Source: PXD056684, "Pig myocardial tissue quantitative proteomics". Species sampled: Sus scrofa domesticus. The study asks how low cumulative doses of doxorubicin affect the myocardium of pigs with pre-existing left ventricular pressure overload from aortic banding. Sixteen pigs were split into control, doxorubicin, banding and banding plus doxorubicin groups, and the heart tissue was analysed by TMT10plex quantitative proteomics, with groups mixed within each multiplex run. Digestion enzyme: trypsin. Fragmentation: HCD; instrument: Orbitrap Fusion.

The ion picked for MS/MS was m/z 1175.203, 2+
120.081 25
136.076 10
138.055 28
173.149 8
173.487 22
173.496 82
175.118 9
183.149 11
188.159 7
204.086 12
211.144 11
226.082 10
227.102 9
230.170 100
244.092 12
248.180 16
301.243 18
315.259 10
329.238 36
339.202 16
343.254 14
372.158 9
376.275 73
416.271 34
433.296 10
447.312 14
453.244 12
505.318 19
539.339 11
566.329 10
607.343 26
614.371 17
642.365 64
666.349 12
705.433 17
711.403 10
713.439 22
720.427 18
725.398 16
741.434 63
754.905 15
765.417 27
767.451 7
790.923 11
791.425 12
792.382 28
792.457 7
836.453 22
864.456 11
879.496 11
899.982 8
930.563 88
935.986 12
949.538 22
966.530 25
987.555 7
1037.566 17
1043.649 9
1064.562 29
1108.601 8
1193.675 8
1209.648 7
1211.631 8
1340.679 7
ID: (+229.16)-VSPEVPLQNLLPLIC(+57.02)AK(+229.16)
Assignment confidence: 99%
Modifications: a TMT 6/10/11-plex tag on the N-terminus, carbamidomethylation on C15 and a TMT 6/10/11-plex tag on K17
Bond coverage: 11 of 16
Neutral mass: 2348.391 Da
Peak labels: y1 (376.28) | y2 (447.31) | y3 (607.34) | y4 (720.43) | y6 (930.56) | y7 (1043.65) | b1 (329.24) | b2 (416.27) | b4 (642.37) | b5 (741.43) | b9 (1193.68) | a1 (301.24) | a4 (614.37) | a5 (713.44) | int. PLQ (339.20) | int. PLQN (453.24) | int. PLQNL (566.33) | tag ion (230.17)